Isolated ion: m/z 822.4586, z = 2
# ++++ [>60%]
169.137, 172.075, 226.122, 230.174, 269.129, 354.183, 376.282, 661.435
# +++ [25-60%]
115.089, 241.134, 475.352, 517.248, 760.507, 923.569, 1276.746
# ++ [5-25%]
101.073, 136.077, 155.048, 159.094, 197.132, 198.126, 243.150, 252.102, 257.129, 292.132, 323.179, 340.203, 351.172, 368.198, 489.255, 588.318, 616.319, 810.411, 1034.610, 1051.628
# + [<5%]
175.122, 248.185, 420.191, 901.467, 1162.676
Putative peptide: GNPVPQQYVWVK(tmt)
Reliability: very high
Modifications: a TMT 6/10/11-plex tag on K12 | Chemical formula: C75[13C]4H119N18[15N]O19 | Error: -0.5 ppm | Intensity explained: 92% | Protein: Cell adhesion molecule 3 (Cadm3, Q99N28) | Observed mass: 1642.903 Da | Order not shown by the fragments: G1-N2, P5-Q6
Matched peaks: imm Q = 101.073, imm Y = 136.077, b_2-NH3 = 155.048, imm W = 159.094, int. PV-CO = 169.137, b_2 = 172.075, int. PV = 197.132, int. PQ-CO = 198.126, int. PQ = 226.122, tag ion = 230.174, a_3 = 241.134, b_3-NH3 = 252.102, int. QQ = 257.129, b_3 = 269.129, int. QY = 292.132, a_4 = 340.203, b_4-NH3 = 351.172, int. PQQ = 354.183, b_4 = 368.198, y_1 = 376.282, y_2 = 475.352, int. PQQY = 517.248, int. PQQYV = 616.319, y_3 = 661.435, y_4 = 760.507, y_5 = 923.569, y_6-NH3 = 1034.610, y_6 = 1051.628, y_7-NH3 = 1162.676, y_8 = 1276.746

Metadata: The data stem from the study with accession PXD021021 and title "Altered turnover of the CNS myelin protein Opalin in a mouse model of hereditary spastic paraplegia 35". The analysed material came from Mus musculus. Protease: trypsin. Mass spectrometer: LTQ Orbitrap Velos. Peaks come from MaxQuant's processed lists, in which most multiply charged fragments are given as 1+.